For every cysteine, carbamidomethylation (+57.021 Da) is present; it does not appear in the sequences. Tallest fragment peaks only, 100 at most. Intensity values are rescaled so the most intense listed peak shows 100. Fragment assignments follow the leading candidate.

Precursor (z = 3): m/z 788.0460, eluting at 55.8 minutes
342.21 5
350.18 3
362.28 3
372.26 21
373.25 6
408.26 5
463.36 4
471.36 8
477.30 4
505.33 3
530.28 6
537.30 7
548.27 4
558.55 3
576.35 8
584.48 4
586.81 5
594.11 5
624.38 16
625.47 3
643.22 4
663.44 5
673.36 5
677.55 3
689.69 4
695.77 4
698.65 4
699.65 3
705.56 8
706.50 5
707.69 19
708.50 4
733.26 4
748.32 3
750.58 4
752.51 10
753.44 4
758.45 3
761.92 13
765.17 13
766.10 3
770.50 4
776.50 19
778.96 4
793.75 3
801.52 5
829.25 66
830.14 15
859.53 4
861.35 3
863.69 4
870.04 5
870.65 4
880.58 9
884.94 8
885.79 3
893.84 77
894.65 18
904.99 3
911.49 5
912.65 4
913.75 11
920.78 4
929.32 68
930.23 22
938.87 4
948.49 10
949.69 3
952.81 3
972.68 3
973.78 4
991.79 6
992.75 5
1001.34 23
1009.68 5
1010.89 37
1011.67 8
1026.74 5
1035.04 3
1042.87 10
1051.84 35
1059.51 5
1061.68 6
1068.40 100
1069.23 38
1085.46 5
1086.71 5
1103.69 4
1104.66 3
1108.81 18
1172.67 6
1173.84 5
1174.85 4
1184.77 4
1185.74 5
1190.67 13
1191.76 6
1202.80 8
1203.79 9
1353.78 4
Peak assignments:
* 362.28 = b3
* 408.26 = y3
* 537.30 = y4
* 624.38 = y5
* 625.47 = y5 13C
* 673.36 = b6
* 707.69 = y11^2
* 752.51 = y6
* 753.44 = y6 13C
* 801.52 = b8
* 880.58 = y7
* 913.75 = b16^2
* 948.49 = b9
* 949.69 = b9 13C
* 1001.34 = y17^2
* 1051.84 = y18^2
* 1061.68 = b10
* 1108.81 = b19^2
* 1190.67 = b11
* 1191.76 = b11 13C
* 1353.78 = b12
Best match: FITPVDGAFLEYEQQSENFK
ID confidence: 99%
Other possibilities: none
Theoretical neutral mass: 2361.1165 Da
Mass error: -0.1 ppm
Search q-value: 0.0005
Taxon: Bacillus subtilis
Neutral mass: 2361.116 Da
Residues whose order the peaks leave open: F1-I2, P4-D6, G7-A8, N18-F19

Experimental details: Material from Bacillus subtilis subsp. subtilis str. 168 was analysed. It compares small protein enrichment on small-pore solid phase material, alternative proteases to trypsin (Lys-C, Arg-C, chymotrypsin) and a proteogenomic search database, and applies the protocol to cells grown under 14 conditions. Sample conditions: strain: 168 trp+; material: cells (intracellular proteins); extract: Lys-C digest; method: LTQ Orbitrap Elite, CID. Enzyme used for proteolysis: trypsin. Fragmented by CID. Low-resolution MS/MS; allow 0.5 m/z on fragment masses.